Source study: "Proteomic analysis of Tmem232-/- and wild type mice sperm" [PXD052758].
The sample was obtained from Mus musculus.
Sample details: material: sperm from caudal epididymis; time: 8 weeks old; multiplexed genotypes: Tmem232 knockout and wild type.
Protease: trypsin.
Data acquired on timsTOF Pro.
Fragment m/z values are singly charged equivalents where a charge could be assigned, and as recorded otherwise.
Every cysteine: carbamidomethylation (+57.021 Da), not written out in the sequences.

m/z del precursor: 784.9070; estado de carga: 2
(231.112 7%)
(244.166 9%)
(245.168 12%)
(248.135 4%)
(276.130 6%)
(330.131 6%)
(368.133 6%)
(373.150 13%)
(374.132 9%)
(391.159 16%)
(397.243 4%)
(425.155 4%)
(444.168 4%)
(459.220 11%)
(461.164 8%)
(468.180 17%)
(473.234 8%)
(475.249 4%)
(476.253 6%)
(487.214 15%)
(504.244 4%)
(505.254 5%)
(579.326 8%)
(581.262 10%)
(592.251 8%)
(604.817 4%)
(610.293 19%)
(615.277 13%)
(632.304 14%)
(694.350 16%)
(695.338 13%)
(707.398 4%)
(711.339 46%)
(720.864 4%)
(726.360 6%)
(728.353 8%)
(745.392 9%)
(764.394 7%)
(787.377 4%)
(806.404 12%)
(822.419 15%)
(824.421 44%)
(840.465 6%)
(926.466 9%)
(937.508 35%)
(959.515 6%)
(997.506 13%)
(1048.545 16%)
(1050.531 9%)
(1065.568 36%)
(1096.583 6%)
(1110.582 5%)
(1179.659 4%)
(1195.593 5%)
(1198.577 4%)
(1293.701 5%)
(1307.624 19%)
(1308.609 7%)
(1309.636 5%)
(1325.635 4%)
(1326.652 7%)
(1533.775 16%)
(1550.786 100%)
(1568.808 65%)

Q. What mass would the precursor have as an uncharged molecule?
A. The neutral mass is 1567.799 Da, from (m/z − 1.00728) × 2.

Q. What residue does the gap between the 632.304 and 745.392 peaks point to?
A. The match is leucine or isoleucine (L/I): gap 113.088, residue mass 113.084.

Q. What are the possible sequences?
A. QFDIQLLTHNDPK
Conf.: 99%

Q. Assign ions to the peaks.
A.
y2	244.17
a2	248.14
b2	276.13
b3-H2O	373.15
b3-NH3	374.13
b3	391.16
int THND	468.18
y4	473.23
a4	476.25
b4-NH3	487.21
b4	504.24
y5	610.29
b5-NH3	615.28
b5	632.30
y6	711.34
y12²⁺	720.86
b6-NH3	728.35
b6	745.39
y7-H2O	806.40
y7	824.42
b7-H2O	840.47
y8	937.51
b8	959.52
y9-NH3	1048.55
y9	1065.57
b9	1096.58
b11-H2O	1307.62
b11-NH3	1308.61
b11	1325.64
precursor	1568.81